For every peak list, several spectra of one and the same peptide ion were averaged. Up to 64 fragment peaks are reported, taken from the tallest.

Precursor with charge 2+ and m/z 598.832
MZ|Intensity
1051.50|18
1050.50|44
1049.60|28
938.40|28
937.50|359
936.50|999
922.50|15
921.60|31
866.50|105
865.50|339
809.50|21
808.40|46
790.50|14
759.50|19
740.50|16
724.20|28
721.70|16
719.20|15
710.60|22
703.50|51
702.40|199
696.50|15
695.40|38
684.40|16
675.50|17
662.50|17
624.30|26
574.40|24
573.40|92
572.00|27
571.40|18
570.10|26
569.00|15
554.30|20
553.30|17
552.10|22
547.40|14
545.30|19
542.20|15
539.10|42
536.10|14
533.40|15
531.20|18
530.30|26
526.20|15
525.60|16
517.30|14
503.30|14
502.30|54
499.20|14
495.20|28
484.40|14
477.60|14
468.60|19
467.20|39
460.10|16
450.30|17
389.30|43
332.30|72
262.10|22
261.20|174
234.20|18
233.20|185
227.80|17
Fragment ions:
* 389.30 = y3
* 502.30 = y4
* 573.40 = y5
* 702.40 = y6
* 865.50 = y7
* 936.50 = y8
* 1049.60 = y9
* 261.20 = b2
* 332.30 = b3
* 495.20 = b4
* 624.30 = b5
* 695.40 = b6
* 808.40 = b7
* 921.60 = b8
* 1050.50 = b9
* 233.20 = a2
* 467.20 = a4
* 503.30 = y4 isotope
* 574.40 = y5 isotope
* 696.50 = b6 isotope
* 703.50 = y6 isotope
* 809.50 = b7 isotope
* 866.50 = y7 isotope
* 922.50 = b8 isotope
* 937.50 = y8 isotope
* 1051.50 = b9 isotope
Possible identities: {"FLAYEALLEK": "99%"}
Molecular formula: C58H89N11O16
Share of listed intensity explained: 81%
Source protein: Trehalose-6-phosphate synthase (otsA, P31677)
Location: 274-283
Species: Escherichia coli
Residues the ladder does not order: none

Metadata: Organism: Escherichia coli. Fragmentation = CID. Fragment m/z values are accurate only to about 0.5.